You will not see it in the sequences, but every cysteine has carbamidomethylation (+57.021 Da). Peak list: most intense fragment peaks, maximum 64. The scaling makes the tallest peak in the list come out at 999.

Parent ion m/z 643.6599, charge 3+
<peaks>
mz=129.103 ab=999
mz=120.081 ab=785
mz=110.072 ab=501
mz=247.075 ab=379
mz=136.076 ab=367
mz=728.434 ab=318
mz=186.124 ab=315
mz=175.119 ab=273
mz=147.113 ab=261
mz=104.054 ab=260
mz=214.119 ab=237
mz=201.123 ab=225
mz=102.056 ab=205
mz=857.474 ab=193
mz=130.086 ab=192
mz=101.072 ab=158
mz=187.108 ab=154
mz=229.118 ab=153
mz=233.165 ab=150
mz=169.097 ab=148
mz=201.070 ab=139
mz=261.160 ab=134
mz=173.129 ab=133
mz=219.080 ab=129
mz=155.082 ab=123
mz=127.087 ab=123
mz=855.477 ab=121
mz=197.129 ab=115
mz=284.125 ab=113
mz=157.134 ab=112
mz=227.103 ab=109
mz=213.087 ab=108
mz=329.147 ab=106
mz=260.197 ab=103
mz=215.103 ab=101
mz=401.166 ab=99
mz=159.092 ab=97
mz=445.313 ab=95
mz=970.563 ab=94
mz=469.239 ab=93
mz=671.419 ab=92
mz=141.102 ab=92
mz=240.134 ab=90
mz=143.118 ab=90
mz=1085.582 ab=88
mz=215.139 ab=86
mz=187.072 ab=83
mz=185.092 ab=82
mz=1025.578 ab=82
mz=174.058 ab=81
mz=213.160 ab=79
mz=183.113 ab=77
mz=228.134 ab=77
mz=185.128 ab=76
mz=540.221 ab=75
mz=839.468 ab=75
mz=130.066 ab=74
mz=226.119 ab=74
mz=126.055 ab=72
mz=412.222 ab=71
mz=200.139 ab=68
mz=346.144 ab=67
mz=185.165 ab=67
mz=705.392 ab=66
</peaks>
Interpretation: MDVNVGDIDIEGPEGKLK
P(correct): 0.99
PTMs: none
Theoretical neutral mass: 1927.9561 Da
Precursor error: +0.9 ppm
Explained intensity: 37%
Bonds covered: 9 of 17
From protein: Neuroblast differentiation-associated protein AHNAK (AHNAK, Q09666)
Position in protein: 1620-1637
Neutral mass: 1927.958 Da
Fragment annotation: 102.06 -> imm(E); 104.05 -> imm(M); 129.10 -> y1-H2O+; 130.09 -> y1-NH3+; 147.11 -> y1+; 219.08 -> a2+; 247.08 -> b2+; 260.20 -> y2+; 284.13 -> internal-EGP; 329.15 -> internal-DVN; 346.14 -> b3+; 401.17 -> internal-GDID; 412.22 -> internal-PEGK; 445.31 -> y4+; 728.43 -> y7+; 839.47 -> y8-H2O+; 857.47 -> y8+; 970.56 -> y9+; 1085.58 -> y10+

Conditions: The sample was sourced from Homo sapiens. Sample conditions: material: peripheral blood mononuclear cells; treatment: inflammatory stimulation; extract: nuclear proteins; method: Q Exactive LC-MS/MS. Enzyme: trypsin. Ions fragmented via HCD.